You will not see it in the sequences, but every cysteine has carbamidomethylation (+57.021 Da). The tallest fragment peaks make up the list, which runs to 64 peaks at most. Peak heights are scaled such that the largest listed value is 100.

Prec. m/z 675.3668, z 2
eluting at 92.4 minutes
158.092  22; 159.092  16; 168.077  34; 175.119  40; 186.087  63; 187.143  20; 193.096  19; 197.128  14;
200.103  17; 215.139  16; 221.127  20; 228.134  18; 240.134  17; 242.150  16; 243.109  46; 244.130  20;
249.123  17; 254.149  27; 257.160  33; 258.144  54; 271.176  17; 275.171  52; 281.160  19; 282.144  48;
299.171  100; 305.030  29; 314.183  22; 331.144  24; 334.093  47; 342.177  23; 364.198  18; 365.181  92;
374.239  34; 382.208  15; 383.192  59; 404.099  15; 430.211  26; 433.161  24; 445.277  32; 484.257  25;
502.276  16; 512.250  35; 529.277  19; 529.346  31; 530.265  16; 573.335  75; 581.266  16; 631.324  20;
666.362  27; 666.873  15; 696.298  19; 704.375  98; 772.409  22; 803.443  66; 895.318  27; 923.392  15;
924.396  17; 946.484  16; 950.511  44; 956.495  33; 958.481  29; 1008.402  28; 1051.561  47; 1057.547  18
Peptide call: QGLTFVMGAAVQK, almost certain, 99%
Precursor mass error: +1.3 ppm; Intensity explained: 59%; Bond coverage: 9 of 12; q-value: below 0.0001; Measured neutral mass: 1348.719 Da; Stretches of unproven order: Q1-G2, G8-A9, Q12-K13
Peak labels:
275.171 → y2
374.239 → y3
445.277 → y4
573.335 → y6
704.375 → y7
803.443 → y8
950.511 → y9
1051.561 → y10
186.087 → b2
299.171 → b3
257.160 → y2-H2O
258.144 → y2-NH3
168.077 → b2-H2O
281.160 → b3-H2O
282.144 → b3-NH3
382.208 → b4-H2O
383.192 → b4-NH3
529.277 → b5-H2O
530.265 → b5-NH3
958.481 → b10-H2O
1057.547 → b11-H2O
158.092 → a2
271.176 → a3
666.362 → parent-H2O++
187.143 → internal-LT-CO
197.128 → internal-LT-H2O
200.103 → internal-GAA
215.139 → internal-LT
221.127 → internal-TF-CO
228.134 → internal-VQ
242.150 → internal-AAV
249.123 → internal-TF
331.144 → internal-MGAA

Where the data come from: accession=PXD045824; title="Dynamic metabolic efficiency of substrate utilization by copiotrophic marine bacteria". Species listed for the study: Alteromonas macleodii and Ruegeria pomeroyi DSS-3. The sample: strain: DSS-3; material: cells; medium: acetate. Digestion enzyme: trypsin. Instrument of acquisition: Orbitrap Fusion.